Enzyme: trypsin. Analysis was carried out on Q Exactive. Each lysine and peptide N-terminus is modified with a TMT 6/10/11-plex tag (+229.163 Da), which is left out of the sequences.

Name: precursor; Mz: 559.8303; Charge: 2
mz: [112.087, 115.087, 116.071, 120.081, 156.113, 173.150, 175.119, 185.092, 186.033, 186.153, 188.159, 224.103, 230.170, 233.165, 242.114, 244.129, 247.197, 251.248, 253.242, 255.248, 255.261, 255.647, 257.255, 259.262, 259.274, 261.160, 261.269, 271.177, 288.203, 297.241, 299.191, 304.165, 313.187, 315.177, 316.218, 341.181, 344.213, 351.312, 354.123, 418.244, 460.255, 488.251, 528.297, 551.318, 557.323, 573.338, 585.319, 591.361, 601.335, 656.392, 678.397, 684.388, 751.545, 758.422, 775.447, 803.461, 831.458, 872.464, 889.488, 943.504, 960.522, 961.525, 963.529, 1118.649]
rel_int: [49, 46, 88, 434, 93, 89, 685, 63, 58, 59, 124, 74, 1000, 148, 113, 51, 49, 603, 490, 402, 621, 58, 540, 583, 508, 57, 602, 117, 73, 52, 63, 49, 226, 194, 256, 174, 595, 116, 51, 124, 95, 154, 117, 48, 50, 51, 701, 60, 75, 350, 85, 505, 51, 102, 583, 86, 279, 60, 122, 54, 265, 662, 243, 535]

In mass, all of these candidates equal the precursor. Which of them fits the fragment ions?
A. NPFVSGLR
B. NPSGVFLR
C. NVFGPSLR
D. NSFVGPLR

Which one? B, NPSGVFLR. Number of matched b and y ions: 6 for A, 10 for B, 5 for C and 6 for D.

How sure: secure, 99%
Identified fragments: 112.087 imm R-17, 120.081 imm F, 175.119 y1, 224.103 internal-PSG-18, 230.170 whole tag, 242.114 internal-PSG, 244.129 internal-SGV, 271.177 y2-17, 288.203 y2, 304.165 internal-GVF, 316.218 a1, 341.181 internal-PSGV, 344.213 b1, 418.244 y3-17, 488.251 internal-PSGVF, 528.297 b3, 551.318 parent-17^2, 557.323 a4, 585.319 b4, 591.361 y5, 601.335 internal-PSGVFL, 656.392 a5, 678.397 y6, 684.388 b5, 758.422 y7-17, 775.447 y7, 803.461 a6, 831.458 b6, 1118.649 parent